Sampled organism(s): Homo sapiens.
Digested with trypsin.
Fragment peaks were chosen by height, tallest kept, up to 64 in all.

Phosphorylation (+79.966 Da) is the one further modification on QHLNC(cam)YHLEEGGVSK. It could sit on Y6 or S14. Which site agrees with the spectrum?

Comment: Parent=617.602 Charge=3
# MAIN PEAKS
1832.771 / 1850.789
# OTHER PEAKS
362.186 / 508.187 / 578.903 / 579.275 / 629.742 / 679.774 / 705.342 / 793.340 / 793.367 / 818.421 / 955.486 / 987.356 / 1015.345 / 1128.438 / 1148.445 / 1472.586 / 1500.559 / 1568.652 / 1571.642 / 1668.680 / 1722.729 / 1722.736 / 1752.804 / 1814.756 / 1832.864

Putting the modification on Y6 matches y7 at 705.342, y8 at 818.421 and y9 at 955.486; putting it on S14 does not. QHLNC(cam)Y(ph)HLEEGGVSK, with Y6 as the site.

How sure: 99%
Peaks accounted for: precursor 1850.789, y12 1472.586, b12-18 1500.559, y14 1722.729, y13^2+ 793.340, y7 705.342, b8-18 1128.438, y9 955.486, y8 818.421, y11^2+ 679.774, b3-17 362.186, b9-17^2+ 629.742, b7-18^2+ 508.187, y13-17 1568.652